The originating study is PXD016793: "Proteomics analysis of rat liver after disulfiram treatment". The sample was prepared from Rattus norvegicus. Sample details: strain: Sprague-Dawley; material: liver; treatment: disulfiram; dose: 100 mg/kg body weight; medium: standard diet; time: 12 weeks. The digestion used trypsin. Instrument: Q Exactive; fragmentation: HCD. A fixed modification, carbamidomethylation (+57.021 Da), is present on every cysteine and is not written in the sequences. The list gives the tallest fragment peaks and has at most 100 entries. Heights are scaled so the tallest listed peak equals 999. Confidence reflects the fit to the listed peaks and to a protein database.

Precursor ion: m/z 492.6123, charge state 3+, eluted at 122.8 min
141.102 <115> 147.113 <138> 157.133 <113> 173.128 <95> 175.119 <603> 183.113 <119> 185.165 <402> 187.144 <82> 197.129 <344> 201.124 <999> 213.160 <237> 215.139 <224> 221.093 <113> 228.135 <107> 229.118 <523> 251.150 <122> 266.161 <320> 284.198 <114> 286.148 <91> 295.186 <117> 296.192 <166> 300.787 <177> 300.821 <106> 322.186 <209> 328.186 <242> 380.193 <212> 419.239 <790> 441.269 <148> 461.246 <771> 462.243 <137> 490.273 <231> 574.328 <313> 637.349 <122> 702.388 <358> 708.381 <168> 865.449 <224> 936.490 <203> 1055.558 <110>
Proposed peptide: DIVLVAYGALGTQR
ID confidence: very high
Competing matches: none close
Modified residues: none; Chemical formula: C66H110N18O20; Calculated mass: 1474.8144 Da; Precursor error: +0.5 ppm; Bonds covered: 9 of 13; Neutral mass: 1474.815 Da
Ions assigned: 175.119 = y1; 185.165 = internal IV-CO; 201.124 = a2; 213.160 = internal IV; 221.093 = internal YG; 229.118 = b2; 284.198 = internal LVA; 286.148 = y2-NH3; 328.186 = b3; 441.269 = b4; 461.246 = y4; 574.328 = y5; 702.388 = y7; 865.449 = y8; 936.490 = y9